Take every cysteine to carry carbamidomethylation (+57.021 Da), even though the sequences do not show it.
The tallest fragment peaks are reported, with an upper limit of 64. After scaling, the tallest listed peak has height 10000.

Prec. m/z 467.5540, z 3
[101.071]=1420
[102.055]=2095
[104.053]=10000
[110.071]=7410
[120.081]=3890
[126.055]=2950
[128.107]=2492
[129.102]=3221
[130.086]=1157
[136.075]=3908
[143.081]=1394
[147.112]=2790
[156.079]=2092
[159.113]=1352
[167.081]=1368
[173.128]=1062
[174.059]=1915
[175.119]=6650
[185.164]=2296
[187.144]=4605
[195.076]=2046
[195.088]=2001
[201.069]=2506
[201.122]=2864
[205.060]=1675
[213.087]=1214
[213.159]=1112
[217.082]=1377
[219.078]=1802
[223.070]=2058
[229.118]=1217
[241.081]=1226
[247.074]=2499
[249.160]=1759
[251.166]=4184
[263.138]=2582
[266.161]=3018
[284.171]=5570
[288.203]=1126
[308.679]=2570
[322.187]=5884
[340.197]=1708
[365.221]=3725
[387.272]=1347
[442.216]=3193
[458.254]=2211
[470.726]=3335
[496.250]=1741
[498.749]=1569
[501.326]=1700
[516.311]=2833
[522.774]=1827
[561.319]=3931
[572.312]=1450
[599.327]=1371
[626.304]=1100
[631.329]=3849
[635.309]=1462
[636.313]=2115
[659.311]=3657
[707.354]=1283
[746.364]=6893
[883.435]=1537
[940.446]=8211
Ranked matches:
* MDTIGHDDEVIR: confident
Monoisotopic mass: 1399.6402 Da
Mass error: -0.0 ppm
Bonds covered: 9 of 11
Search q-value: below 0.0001
Protein: Ubiquitin carboxyl-terminal hydrolase 9X (Usp9x, P70398)
Residues: 1956-1967
Species: Mus musculus
Measured neutral mass: 1399.640 Da
Residues the ladder does not order: T3-I4
Marked peaks: 104.053 is Imm-M; 940.446 is y_8; 110.071 is Imm-H; 746.364 is y_6; 175.119 is y_1; 470.726 is y_8^2; 442.216 is y_7^2; 516.311 is y_4; 247.074 is b_2; 102.055 is Imm-E; 219.078 is a_2; 883.435 is y_7; 635.309 is y_11^2; 387.272 is y_3; 288.203 is y_2; 626.304 is y_11-H2O^2

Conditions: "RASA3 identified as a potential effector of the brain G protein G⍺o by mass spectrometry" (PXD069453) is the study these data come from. Sample: Mus musculus. Sample conditions: material: whole brain lysate immunoprecipitate; treatment: anti-Gαo IP, GTPγS; dose: 100 µM nucleotide; extract: gel plug in-gel tryptic digest. Digest: trypsin. Analysis was carried out on Q Exactive Plus.